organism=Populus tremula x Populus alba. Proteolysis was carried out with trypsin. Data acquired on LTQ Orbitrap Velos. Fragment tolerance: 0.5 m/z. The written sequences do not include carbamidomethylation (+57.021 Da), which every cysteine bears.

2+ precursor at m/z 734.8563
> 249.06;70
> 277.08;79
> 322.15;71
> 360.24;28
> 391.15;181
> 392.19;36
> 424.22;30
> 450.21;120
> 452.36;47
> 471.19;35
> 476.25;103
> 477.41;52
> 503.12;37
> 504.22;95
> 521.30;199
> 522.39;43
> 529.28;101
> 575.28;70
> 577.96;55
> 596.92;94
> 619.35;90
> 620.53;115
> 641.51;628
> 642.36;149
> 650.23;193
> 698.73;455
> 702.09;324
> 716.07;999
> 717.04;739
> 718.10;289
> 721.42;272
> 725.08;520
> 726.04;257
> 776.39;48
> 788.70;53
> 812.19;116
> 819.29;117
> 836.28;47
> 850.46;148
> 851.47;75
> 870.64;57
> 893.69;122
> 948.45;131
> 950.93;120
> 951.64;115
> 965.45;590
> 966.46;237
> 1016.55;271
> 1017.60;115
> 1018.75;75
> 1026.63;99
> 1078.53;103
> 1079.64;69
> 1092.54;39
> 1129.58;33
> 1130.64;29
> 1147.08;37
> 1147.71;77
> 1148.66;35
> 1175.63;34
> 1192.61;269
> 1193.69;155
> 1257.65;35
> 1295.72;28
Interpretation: YINIDEAEAQFR - very strong
Elemental formula: C65H97N17O22 | Monoisotopic mass: 1467.6994 Da | Bonds covered: 9 of 11 | Neutral mass: 1467.698 Da
Annotation: 249.06 [a2], 277.08 [b2], 322.15 [y2], 391.15 [b3], 392.19 [b3 isotope], 450.21 [y3], 476.25 [a4], 504.22 [b4], 521.30 [y4], 522.39 [y4 isotope], 596.92 [y10^2], 619.35 [b5], 650.23 [y5], 721.42 [y6], 819.29 [b7], 850.46 [y7], 851.47 [y7 isotope], 948.45 [b8], 965.45 [y8], 966.46 [y8 isotope], 1078.53 [y9], 1079.64 [y9 isotope], 1129.58 [b10-H2O], 1175.63 [y10-NH3], 1192.61 [y10], 1193.69 [y10 isotope]